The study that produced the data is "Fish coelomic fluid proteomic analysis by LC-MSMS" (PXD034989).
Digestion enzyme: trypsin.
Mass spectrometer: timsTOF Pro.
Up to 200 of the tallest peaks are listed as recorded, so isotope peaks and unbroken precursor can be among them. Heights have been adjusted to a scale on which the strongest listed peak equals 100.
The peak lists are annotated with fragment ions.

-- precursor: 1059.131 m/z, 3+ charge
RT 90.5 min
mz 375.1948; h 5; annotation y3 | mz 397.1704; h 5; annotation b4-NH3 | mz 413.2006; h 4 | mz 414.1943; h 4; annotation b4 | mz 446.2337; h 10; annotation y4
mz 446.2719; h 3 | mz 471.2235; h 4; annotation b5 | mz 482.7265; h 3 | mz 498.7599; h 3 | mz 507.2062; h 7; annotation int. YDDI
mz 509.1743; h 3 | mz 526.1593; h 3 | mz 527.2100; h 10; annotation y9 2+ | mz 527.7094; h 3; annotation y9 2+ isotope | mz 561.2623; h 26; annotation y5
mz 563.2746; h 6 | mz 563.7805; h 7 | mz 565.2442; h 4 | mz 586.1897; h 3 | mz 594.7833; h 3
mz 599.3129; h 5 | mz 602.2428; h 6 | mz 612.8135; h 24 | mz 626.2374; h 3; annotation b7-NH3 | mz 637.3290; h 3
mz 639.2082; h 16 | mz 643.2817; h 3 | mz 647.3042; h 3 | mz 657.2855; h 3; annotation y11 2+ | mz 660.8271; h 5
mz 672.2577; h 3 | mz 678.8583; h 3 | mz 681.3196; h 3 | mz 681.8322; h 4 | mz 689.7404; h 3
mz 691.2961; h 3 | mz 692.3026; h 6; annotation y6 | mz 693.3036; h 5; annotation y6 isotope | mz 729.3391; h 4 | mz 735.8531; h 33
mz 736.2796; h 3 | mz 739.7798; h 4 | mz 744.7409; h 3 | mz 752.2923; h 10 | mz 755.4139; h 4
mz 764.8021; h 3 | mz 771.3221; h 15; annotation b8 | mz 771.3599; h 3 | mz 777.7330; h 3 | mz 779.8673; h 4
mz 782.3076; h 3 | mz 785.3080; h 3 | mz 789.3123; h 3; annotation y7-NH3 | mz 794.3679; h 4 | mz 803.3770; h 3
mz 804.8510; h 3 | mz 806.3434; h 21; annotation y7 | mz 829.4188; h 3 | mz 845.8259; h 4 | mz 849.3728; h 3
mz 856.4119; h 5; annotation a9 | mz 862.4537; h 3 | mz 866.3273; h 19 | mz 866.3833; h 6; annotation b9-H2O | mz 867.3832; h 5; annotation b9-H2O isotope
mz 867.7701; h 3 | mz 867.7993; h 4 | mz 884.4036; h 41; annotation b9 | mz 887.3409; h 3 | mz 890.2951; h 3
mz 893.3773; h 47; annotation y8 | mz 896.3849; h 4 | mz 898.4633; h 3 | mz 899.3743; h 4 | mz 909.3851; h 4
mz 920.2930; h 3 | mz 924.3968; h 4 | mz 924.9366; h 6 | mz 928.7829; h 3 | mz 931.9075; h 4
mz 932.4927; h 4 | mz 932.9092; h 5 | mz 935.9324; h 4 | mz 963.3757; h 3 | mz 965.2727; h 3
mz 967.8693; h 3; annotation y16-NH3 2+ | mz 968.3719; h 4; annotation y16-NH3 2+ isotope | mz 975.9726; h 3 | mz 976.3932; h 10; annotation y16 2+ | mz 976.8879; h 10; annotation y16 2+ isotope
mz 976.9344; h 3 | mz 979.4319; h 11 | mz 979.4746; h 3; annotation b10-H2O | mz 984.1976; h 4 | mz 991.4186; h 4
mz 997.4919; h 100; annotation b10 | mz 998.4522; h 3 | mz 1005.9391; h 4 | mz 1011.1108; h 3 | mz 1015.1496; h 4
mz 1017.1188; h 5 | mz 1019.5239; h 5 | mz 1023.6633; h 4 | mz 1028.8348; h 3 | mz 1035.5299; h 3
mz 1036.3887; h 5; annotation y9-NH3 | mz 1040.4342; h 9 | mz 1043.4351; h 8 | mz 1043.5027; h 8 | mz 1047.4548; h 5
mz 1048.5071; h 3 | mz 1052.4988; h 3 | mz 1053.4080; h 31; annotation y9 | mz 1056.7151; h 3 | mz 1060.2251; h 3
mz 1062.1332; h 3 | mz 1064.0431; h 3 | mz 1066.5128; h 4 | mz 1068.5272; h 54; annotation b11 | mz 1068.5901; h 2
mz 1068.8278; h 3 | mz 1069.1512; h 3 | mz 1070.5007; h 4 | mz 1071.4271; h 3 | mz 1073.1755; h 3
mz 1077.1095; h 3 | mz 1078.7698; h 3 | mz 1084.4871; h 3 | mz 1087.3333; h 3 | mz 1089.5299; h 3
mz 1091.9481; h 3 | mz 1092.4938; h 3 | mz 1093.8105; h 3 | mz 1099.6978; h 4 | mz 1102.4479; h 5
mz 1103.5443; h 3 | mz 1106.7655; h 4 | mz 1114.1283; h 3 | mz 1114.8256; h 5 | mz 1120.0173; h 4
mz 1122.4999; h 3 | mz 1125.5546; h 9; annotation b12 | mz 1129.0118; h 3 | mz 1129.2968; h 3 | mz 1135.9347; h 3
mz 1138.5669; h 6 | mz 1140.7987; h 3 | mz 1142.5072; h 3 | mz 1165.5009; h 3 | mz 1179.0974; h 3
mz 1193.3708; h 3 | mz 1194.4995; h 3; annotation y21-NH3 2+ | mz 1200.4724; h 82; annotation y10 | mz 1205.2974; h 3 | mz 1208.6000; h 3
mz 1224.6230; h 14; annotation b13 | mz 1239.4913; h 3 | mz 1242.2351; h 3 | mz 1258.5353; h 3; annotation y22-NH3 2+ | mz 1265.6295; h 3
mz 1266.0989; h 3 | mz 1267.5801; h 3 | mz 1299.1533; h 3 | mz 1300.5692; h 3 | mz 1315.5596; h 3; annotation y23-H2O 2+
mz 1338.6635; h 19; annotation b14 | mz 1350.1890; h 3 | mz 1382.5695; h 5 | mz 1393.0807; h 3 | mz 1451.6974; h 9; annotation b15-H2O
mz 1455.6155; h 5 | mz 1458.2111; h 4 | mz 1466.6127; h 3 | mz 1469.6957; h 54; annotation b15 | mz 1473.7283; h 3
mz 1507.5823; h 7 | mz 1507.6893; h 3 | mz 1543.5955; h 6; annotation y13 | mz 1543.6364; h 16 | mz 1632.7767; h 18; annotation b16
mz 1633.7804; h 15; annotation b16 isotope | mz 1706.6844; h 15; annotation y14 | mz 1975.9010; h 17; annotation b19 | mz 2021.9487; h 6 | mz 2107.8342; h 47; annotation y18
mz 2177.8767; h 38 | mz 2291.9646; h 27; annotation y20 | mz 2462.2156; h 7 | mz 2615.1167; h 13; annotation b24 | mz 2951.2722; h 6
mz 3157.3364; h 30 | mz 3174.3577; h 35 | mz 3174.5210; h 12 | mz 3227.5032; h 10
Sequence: QVDAGGDQIIAGVNMYDDIFC[Carbamidomethyl]SNMDANNK
Certainty: firm
PTMs: carbamidomethylation on C21; Calculated monoisotopic mass: 3174.3692 Da; Bonds covered: 20 of 28; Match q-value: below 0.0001; Precursor neutral mass: 3174.371 Da; Order taken from the database: Q1-A4, G6-Q8, N27-K29